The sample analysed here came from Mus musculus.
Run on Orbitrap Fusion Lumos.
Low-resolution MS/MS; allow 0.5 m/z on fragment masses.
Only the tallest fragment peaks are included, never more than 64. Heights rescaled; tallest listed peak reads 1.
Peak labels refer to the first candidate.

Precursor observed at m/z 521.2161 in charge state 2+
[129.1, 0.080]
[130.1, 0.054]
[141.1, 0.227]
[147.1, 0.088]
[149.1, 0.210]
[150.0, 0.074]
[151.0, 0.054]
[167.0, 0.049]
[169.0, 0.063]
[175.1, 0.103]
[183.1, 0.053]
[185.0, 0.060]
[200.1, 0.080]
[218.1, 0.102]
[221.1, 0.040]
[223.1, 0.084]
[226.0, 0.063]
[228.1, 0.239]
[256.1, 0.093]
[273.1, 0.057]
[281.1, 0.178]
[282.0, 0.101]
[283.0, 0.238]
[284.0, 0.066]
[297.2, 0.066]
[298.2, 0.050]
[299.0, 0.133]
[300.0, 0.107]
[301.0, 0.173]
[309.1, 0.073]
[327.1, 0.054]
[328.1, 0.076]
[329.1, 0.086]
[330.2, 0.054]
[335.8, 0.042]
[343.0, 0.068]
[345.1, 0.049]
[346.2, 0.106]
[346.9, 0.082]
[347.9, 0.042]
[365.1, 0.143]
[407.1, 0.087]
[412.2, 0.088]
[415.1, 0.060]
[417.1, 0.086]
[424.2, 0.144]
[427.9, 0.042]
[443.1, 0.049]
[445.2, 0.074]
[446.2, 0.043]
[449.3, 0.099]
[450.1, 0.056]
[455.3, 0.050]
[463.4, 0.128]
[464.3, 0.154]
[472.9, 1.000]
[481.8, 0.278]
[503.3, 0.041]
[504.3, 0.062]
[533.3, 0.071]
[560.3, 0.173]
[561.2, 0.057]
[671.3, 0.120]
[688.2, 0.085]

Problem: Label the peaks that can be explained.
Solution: 147.1 [y1], 218.1 [y2], 346.2 [y3], 445.2 [y4], 223.1 [y4^2], 560.3 [y5], 688.2 [y6], 283.0 [b2], 129.1 [y1-18], 200.1 [y2-18], 328.1 [y3-18], 671.3 [y6-17], 185.0 [b2-98], 256.1 [b3-98], 561.2 [y5 isotope]

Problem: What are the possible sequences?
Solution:
#1 DS(ph)AQDVQAK (very strong)

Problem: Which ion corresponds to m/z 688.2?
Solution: m/z: 688.2 | Ion: y6 | Description: the last 6 residues (QDVQAK), charge 1+

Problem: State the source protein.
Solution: Protein flightless-1 homolog (Flii, Q9JJ28), residues 435 to 443.

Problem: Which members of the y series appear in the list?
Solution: y1, y2, y3, y4, y5 and y6.